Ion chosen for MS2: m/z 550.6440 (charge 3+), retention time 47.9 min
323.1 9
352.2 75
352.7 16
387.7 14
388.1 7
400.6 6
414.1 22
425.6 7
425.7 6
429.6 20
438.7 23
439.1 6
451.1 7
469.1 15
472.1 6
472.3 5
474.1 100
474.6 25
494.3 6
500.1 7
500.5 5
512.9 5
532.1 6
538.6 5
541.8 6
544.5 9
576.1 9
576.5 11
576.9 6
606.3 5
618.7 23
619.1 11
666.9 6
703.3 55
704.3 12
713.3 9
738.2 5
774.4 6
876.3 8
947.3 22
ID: [TMTpro]-GIVEFSGK[Glutaryl]PAAR
How sure: 0.85
Lower-ranked matches: something else [0.15]
Precursor mass error: -0.4 ppm
Intensity explained: 57%
Cleavages seen: 5 of 11
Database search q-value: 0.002
Source protein: Non-POU domain-containing octamer-binding protein (NONO, Q15233)
Protein positions: 191-202
Species: Homo sapiens
Measured neutral mass: 1648.910 Da
Annotation: 352.2 b4++ | 400.6 y7++ | 414.1 y4+ | 469.1 b6++ | 474.1 y8++ | 538.6 y9++ | 618.7 b8++ | 703.3 b4+ | 704.3 b4+ M+1 | 713.3 y6+ | 947.3 y8+

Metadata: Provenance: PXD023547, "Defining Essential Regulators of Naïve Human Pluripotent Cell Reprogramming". Biological source: Homo sapiens. Sample conditions: material: pluripotent stem cell chromatin; extract: anti-PCGF3+5 chromatin immunoprecipitation (RIME). Cleavage enzyme: trypsin. Mass spectrometer: Orbitrap Fusion Lumos. Fragmentation method: CID. Fragment tolerance: 0.5 m/z.